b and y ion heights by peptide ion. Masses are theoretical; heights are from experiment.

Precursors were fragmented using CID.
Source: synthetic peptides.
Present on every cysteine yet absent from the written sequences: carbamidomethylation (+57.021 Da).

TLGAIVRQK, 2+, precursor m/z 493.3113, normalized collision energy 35
  ion 147.113: 30 [y1]
  ion 215.139: 150 [b2]
  ion 272.160: 180 [b3]
  ion 275.171: 20 [y2]
  ion 322.216: 50 [y5^2+]
  ion 343.198: 130 [b4]
  ion 357.735: 40 [y6^2+]
  ion 386.245: 999 [y7^2+]
  ion 420.259: 30 [b8^2+]
  ion 431.272: 150 [y3]
  ion 442.787: 210 [y8^2+]
  ion 456.282: 100 [b5]
  ion 530.341: 390 [y4]
  ion 555.350: 20 [b6]
  ion 643.425: 330 [y5]
  ion 711.451: 80 [b7]
  ion 714.462: 100 [y6]
  ion 771.484: 779 [y7]
  ion 839.510: 110 [b8]

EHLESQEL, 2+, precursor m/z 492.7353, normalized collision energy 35
  ion 261.145: 170 [y2]
  ion 267.109: 30 [b2]
  ion 362.667: 70 [b6^2+]
  ion 380.193: 50 [b3]
  ion 389.203: 40 [y3]
  ion 427.188: 999 [b7^2+]
  ion 476.235: 150 [y4]
  ion 509.235: 280 [b4]
  ion 596.267: 90 [b5]
  ion 605.278: 30 [y5]
  ion 718.362: 30 [y6]
  ion 724.326: 539 [b6]
  ion 853.369: 979 [b7]
  ion 855.421: 10 [y7]

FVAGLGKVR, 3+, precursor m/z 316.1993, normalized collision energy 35
  ion 175.119: 10 [y1]
  ion 247.144: 170 [b2]
  ion 286.698: 20 [y5^2+]
  ion 350.727: 999 [y7^2+]
  ion 400.261: 170 [y8^2+]
  ion 459.304: 20 [y4]

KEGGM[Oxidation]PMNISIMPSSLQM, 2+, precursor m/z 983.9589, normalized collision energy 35
  ion 391.201: 20 [y3]
  ion 478.233: 20 [y4]
  ion 519.223: 50 [b5]
  ion 531.241: 10 [b10^2+]
  ion 653.304: 40 [b12^2+]
  ion 662.318: 799 [y6]
  ion 701.830: 10 [b13^2+]
  ion 745.346: 30 [b14^2+]
  ion 747.316: 80 [b7]
  ion 788.862: 20 [b15^2+]
  ion 793.358: 659 [y7]
  ion 845.404: 120 [b16^2+]
  ion 861.359: 80 [b8]
  ion 906.442: 60 [y8]
  ion 909.433: 350 [b17^2+]
  ion 974.443: 300 [b9]
  ion 993.474: 50 [y9]
  ion 1061.475: 40 [b10]
  ion 1106.558: 30 [y10]
  ion 1174.559: 569 [b11]
  ion 1220.601: 50 [y11]
  ion 1305.600: 999 [b12]
  ion 1351.642: 30 [y12]
  ion 1402.653: 20 [b13]
  ion 1448.695: 80 [y13]
  ion 1489.685: 50 [b14]
  ion 1576.717: 30 [b15]
  ion 1689.801: 110 [b16]
  ion 1709.773: 20 [y16]

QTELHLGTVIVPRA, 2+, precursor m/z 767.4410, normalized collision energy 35
  ion 230.114: 26 [b2]
  ion 343.209: 577 [y3]
  ion 359.156: 64 [b3]
  ion 442.277: 435 [y4]
  ion 472.240: 38 [b4]
  ion 531.825: 192 [y10^2+]
  ion 546.806: 26 [b10^2+]
  ion 555.361: 333 [y5]
  ion 588.367: 90 [y11^2+]
  ion 609.299: 141 [b5]
  ion 644.867: 64 [b12^2+]
  ion 652.888: 128 [y12^2+]
  ion 654.430: 256 [y6]
  ion 703.412: 90 [y13^2+]
  ion 722.383: 448 [b6]
  ion 755.477: 115 [y7]
  ion 779.405: 38 [b7]
  ion 812.499: 999 [y8]
  ion 880.452: 64 [b8]
  ion 925.583: 487 [y9]
  ion 979.521: 102 [b9]
  ion 1062.642: 346 [y10]
  ion 1092.605: 230 [b10]
  ion 1175.726: 295 [y11]
  ion 1191.673: 448 [b11]
  ion 1304.769: 26 [y12]

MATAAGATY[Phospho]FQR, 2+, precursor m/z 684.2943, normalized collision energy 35
  ion 303.178: 40 [y2]
  ion 304.133: 50 [b3]
  ion 375.170: 50 [b4]
  ion 446.207: 190 [b5]
  ion 450.246: 120 [y3]
  ion 497.213: 30 [y8^2+]
  ion 503.228: 70 [b6]
  ion 532.732: 40 [y9^2+]
  ion 574.265: 270 [b7]
  ion 583.255: 260 [y10^2+]
  ion 618.774: 30 [y11^2+]
  ion 675.313: 909 [b8]
  ion 693.276: 220 [y4]
  ion 794.323: 440 [y5]
  ion 865.360: 260 [y6]
  ion 918.343: 60 [b9]
  ion 922.382: 999 [y7]
  ion 993.419: 310 [y8]
  ion 1064.456: 100 [y9]
  ion 1065.411: 50 [b10]
  ion 1165.504: 40 [y10]
  ion 1193.470: 100 [b11]

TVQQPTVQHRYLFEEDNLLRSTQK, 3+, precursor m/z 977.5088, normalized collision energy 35
  ion 329.182: 20 [b3]
  ion 457.241: 20 [b4]
  ion 463.251: 10 [y4]
  ion 480.285: 40 [y8^2+]
  ion 602.320: 20 [y10^2+]
  ion 619.352: 30 [y5]
  ion 669.849: 10 [b11^2+]
  ion 726.391: 40 [b12^2+]
  ion 732.436: 40 [y6]
  ion 799.926: 40 [b13^2+]
  ion 845.520: 20 [y7]
  ion 864.447: 50 [b14^2+]
  ion 878.449: 50 [y14^2+]
  ion 928.968: 100 [b15^2+]
  ion 956.500: 30 [y15^2+]
  ion 959.563: 180 [y8]
  ion 986.482: 30 [b16^2+]
  ion 1019.527: 20 [b9]
  ion 1025.029: 70 [y16^2+]
  ion 1043.503: 30 [b17^2+]
  ion 1074.590: 50 [y9]
  ion 1089.059: 70 [y17^2+]
  ion 1100.045: 50 [b18^2+]
  ion 1138.593: 30 [y18^2+]
  ion 1156.587: 40 [b19^2+]
  ion 1175.628: 30 [b10]
  ion 1189.117: 20 [y19^2+]
  ion 1203.633: 40 [y10]
  ion 1234.638: 50 [b20^2+]
  ion 1237.643: 999 [y20^2+]
  ion 1301.672: 130 [y21^2+]
  ion 1332.675: 30 [y11]
  ion 1365.702: 100 [y22^2+]
  ion 1392.707: 50 [b23^2+]
  ion 1479.744: 20 [y12]
  ion 1598.844: 20 [b13]

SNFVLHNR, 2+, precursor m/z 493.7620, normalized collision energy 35
  ion 175.119: 30 [y1]
  ion 202.082: 290 [b2]
  ion 270.156: 40 [y4^2+]
  ion 289.162: 220 [y2]
  ion 319.690: 20 [y5^2+]
  ion 349.151: 509 [b3]
  ion 393.224: 529 [y6^2+]
  ion 426.221: 629 [y3]
  ion 448.219: 220 [b4]
  ion 450.246: 100 [y7^2+]
  ion 539.305: 999 [y4]
  ion 561.303: 70 [b5]
  ion 638.373: 599 [y5]
  ion 698.362: 140 [b6]
  ion 785.442: 240 [y6]
  ion 812.405: 40 [b7]

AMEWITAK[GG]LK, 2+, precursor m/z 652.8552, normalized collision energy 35
  ion 203.085: 70 [b2]
  ion 260.197: 70 [y2]
  ion 332.127: 210 [b3]
  ion 394.255: 20 [y6^2+]
  ion 487.295: 70 [y7^2+]
  ion 502.335: 330 [y3]
  ion 518.207: 280 [b4]
  ion 523.260: 40 [b8^2+]
  ion 551.816: 160 [y8^2+]
  ion 573.372: 420 [y4]
  ion 579.802: 70 [b9^2+]
  ion 617.337: 200 [y9^2+]
  ion 631.291: 609 [b5]
  ion 674.420: 999 [y5]
  ion 732.339: 150 [b6]
  ion 787.504: 639 [y6]
  ion 803.376: 200 [b7]
  ion 973.583: 380 [y7]
  ion 1045.514: 130 [b8]
  ion 1102.625: 160 [y8]
  ion 1158.598: 200 [b9]

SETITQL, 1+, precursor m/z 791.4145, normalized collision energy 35
  ion 260.160: 70 [y2]
  ion 318.130: 50 [b3]
  ion 361.208: 400 [y3]
  ion 431.214: 180 [b4]
  ion 474.292: 60 [y4]
  ion 532.261: 410 [b5]
  ion 575.340: 260 [y5]
  ion 660.320: 999 [b6]